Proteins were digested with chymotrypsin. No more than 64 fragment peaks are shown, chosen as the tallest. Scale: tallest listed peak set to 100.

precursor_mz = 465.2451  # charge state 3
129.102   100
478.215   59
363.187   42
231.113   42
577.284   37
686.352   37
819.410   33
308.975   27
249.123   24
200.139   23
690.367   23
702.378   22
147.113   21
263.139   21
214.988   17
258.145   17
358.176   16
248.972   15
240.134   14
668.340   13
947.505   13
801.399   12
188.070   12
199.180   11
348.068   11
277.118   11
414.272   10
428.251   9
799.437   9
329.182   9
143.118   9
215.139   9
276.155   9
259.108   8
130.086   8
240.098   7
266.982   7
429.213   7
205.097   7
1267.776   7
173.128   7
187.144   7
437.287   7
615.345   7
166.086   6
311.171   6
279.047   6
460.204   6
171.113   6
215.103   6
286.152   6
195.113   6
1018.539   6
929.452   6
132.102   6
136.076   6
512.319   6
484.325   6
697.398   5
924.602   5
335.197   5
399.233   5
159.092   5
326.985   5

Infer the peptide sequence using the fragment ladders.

The uncharged mass of the precursor at m/z 465.2451 (3+) is 1392.713 Da.

The y-ion series, read from the C-terminus, with a start of 19.018 (water plus a proton):
y1 147.113: +128.095 = K
y2 276.155: +129.042 = E
y3 363.187: +87.032 = S
y4 478.215: +115.028 = D
y5 577.284: +99.069 = V
y6 690.367: +113.083 = L/I
y7 819.410: +129.043 = E
y8 947.505: +128.095 = K
y9 1018.539: +71.034 = A
Final y -> MH+: 375.18 = a gap of unknown composition

What the steps support is (375.18 Da)AKELVDSEK; they leave the rest open. Any L could be I.

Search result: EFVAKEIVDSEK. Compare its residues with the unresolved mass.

375.18 Da is EFV, whose residues add up to 375.179.
Its calculated mass is 1392.714 Da, and the precursor gives 1392.713.

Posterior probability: 0.99
Peak identities:
129.10  y1-H2O
130.09  y1-NH3
143.12  VA-CO internal
147.11  y1
171.11  VA internal
200.14  AK internal
215.10  VD internal
249.12  a2
258.15  y2-H2O
259.11  b2-H2O
276.16  y2
277.12  b2
311.17  AKE-H2O internal
329.18  AKE internal
358.18  b3-H2O
363.19  y3
428.25  VAKE internal
429.21  b4-H2O
460.20  y4-H2O
478.22  y4
577.28  y5
686.35  b6-H2O
690.37  y6
799.44  b7-H2O
801.40  y7-H2O
819.41  y7
947.51  y8
1018.54  y9